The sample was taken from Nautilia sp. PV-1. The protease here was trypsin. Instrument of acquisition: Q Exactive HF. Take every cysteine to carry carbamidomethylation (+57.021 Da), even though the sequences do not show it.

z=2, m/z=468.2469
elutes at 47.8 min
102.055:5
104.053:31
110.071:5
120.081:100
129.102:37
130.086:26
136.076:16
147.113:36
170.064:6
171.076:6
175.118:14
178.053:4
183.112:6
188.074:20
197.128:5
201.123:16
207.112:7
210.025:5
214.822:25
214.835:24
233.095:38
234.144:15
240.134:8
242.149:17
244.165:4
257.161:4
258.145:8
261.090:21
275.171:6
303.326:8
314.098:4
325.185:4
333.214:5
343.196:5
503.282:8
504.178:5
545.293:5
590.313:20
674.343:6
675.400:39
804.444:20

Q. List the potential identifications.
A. MELQTVSK
Confidence in the match: 0.98

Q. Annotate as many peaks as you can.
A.
ion	m/z
immonium E	102.055
immonium M	104.053
y1-H2O	129.102
y1-NH3	130.086
y1	147.113
a2	233.095
y2	234.144
b2	261.090
LQT-H2O internal	325.185
y3	333.214
LQT internal	343.196
y5-NH3	545.293
y6	675.400
y7	804.444

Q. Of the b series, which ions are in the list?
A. b2.